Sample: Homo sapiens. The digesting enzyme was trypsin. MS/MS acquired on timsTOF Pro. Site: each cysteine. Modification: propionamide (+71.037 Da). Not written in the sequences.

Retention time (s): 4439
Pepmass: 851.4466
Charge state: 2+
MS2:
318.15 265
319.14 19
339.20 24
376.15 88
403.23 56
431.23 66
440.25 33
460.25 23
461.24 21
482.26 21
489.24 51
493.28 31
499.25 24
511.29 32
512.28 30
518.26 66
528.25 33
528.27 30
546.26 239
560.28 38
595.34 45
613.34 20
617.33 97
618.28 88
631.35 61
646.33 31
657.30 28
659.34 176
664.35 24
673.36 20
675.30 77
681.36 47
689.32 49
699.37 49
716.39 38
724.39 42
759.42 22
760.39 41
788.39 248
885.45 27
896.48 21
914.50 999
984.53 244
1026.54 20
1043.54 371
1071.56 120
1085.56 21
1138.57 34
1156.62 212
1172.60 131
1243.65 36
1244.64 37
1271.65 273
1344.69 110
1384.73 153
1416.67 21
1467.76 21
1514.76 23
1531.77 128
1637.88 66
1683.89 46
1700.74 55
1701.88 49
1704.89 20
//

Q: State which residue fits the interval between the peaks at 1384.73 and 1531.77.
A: The step is 147.04; methionine (M) with oxidation has residue mass 147.04 and matches it.

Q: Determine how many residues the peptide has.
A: Length: 15 residues.

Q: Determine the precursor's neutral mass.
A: (m/z − 1.00728) × 2 = 1700.879 Da.

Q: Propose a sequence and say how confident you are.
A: AVM[Oxidation]IDLEPTVVDEVR (confidence 99%)

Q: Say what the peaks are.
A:
318.15 → b3
376.15 → M[Oxidation]ID internal
403.23 → y3
431.23 → b4
482.26 → b5-CH4SO
489.24 → M[Oxidation]IDL internal
518.26 → y4
528.25 → b5-H2O
546.26 → b5
595.34 → b6-CH4SO
617.33 → y5
631.35 → a6
659.34 → b6
699.37 → y6-NH3
716.39 → y6
724.39 → b7-CH4SO
760.39 → a7
788.39 → b7
885.45 → b8
896.48 → y8-H2O
914.50 → y8
1043.54 → y9
1085.56 → b10
1156.62 → y10
1271.65 → y11
1384.73 → y12
1467.76 → y13-CH4SO
1531.77 → y13
1701.88 → parent

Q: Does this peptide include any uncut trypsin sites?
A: Missed sites: 0.

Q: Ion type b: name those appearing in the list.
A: b3, b4, b5, b6, b7, b8 and b10.